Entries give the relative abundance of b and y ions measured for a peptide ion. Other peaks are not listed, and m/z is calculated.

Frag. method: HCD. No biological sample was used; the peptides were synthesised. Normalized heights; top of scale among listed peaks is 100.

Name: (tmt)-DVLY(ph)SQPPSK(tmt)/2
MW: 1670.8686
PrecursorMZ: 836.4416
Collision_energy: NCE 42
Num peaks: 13
345.197 84 b1+
376.276 19 y1+
444.266 55 b2+
463.308 10 y2+
557.350 43 b3+
560.361 40 y3+
657.413 100 y4+
800.379 16 b4+
872.504 4 y6+
887.411 8 b5+
1015.470 9 b6+
1115.534 1 y7+
1228.618 1 y8+

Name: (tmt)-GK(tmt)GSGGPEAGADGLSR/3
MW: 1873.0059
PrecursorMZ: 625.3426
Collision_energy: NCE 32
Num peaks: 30
175.119 12 y1+
262.151 1 y2+
287.192 1 b1+
322.728 3 b2++
351.239 2 b3++
394.755 4 b4++
423.266 6 b5++
432.257 62 y4+
451.777 14 b6++
486.741 3 y10++
500.303 2 b7++
547.283 2 y5+
564.824 33 b8++
600.343 17 b9++
615.789 1 y14++
618.321 2 y6+
628.854 10 b10++
664.372 8 b11++
675.342 9 y7+
721.886 100 b12++
746.379 15 y8+
750.396 23 b13++
794.418 2 y15++
806.938 12 b14++
850.454 11 b15++
875.422 2 y9+
902.546 3 b6+
972.474 4 y10+
1029.496 4 y11+
1086.517 3 y12+

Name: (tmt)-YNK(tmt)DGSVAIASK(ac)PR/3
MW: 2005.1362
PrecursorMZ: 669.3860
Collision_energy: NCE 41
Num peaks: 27
175.119 27 y1+
272.172 43 y2+
393.234 28 b1+
432.771 8 b3++
442.277 13 y3+
490.284 71 b4++
507.276 14 b2+
518.795 14 b5++
529.309 19 y4+
562.311 58 b6++
600.346 37 y5+
611.845 54 b7++
647.364 100 b8++
703.906 24 b9++
713.430 20 y6+
739.424 12 b10++
750.441 11 y12++
782.940 5 b11++
784.468 37 y7+
807.462 12 y13++
883.536 13 y8+
916.520 8 b13++
970.568 7 y9+
979.561 6 b4+
1027.589 77 y10+
1142.616 19 y11+
1293.720 8 b8+

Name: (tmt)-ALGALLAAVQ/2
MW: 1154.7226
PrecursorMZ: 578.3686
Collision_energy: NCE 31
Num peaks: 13
147.076 90 y1+
246.145 50 y2+
301.207 2 b1+
317.182 4 y3+
388.219 2 y4+
414.291 4 b2+
471.313 2 b3+
542.350 19 b4+
655.434 100 b5+
768.518 46 b6+
839.555 48 b7+
910.592 75 b8+
1009.661 15 b9+

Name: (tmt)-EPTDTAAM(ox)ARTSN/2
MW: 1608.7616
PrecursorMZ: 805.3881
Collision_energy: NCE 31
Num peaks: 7
359.213 17 b1+
626.285 1 y12++
645.321 1 b10++
672.340 7 b4+
773.388 100 b5+
938.436 2 y9+
1251.563 2 y12+

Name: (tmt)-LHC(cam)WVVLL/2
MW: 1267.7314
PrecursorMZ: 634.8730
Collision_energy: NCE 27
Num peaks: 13
245.186 10 y2+
344.254 2 y3+
413.715 33 b4++
463.249 100 b5++
463.749 35 y7++
480.313 3 b2+
512.784 99 b6++
569.326 17 b7++
640.344 4 b3+
826.423 3 b4+
925.492 9 b5+
926.492 3 y7+
1024.560 7 b6+

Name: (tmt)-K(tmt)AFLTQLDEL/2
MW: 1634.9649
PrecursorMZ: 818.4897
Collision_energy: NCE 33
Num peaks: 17
261.145 2 y2+
376.171 1 y3+
489.255 1 y4+
510.336 14 b5++
574.366 56 b6++
587.428 4 b1+
617.314 1 y5+
630.908 32 b7++
658.465 3 b2+
688.421 100 b8++
752.942 55 b9++
805.534 6 b3+
918.618 8 b4+
1019.665 6 b5+
1147.724 5 b6+
1260.808 2 b7+
1375.835 2 b8+

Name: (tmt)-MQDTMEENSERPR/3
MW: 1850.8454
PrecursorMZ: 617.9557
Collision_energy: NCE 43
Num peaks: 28
175.119 35 y1+
214.640 18 y3++
272.172 52 y2+
279.161 3 y4++
322.677 5 y5++
361.211 36 b1+
379.699 19 y6++
428.273 8 y3+
444.220 15 y7++
489.269 26 b2+
508.741 4 y8++
557.315 3 y4+
574.262 6 y9++
604.296 100 b3+
624.786 25 y10++
644.347 6 y5+
682.299 5 y11++
705.344 57 b4+
746.328 5 y12++
758.390 6 y6+
790.848 2 b11++
836.384 21 b5+
839.374 4 b12++
887.433 5 y7+
965.427 11 b6+
1016.476 3 y8+
1094.470 3 b7+
1147.516 1 y9+

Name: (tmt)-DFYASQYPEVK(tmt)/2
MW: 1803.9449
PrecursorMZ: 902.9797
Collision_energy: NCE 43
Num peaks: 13
345.197 100 b1+
376.276 44 y1+
475.344 25 y2+
492.266 56 b2+
604.387 5 y3+
655.329 48 b3+
701.440 37 y4+
726.366 31 b4+
813.398 19 b5+
864.503 7 y5+
941.457 15 b6+
1079.593 1 y7+
1104.520 3 b7+

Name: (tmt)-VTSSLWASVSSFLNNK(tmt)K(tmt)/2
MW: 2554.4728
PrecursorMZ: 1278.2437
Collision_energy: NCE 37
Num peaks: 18
329.239 38 b1+
376.276 28 y1+
517.318 23 b3+
604.350 72 b4+
717.434 100 b5+
847.577 41 y3+
903.514 67 b6+
920.030 23 y12++
961.620 34 y4+
974.551 69 b7+
1061.583 34 b8+
1221.772 25 y6+
1308.804 30 y7+
1395.836 84 y8+
1494.904 30 y9+
1581.937 56 y10+
1652.974 43 y11+
1839.053 31 y12+

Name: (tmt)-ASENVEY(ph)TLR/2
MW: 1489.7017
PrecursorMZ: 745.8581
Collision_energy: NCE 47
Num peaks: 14
175.119 100 y1+
288.203 24 y2+
301.207 34 b1+
388.239 24 b2+
389.251 13 y3+
517.282 40 b3+
631.325 93 b4+
730.393 29 b5+
761.323 4 y5+
859.436 31 b6+
974.434 4 y7+
1102.466 2 b7+
1190.509 3 y9+
1316.597 2 b9+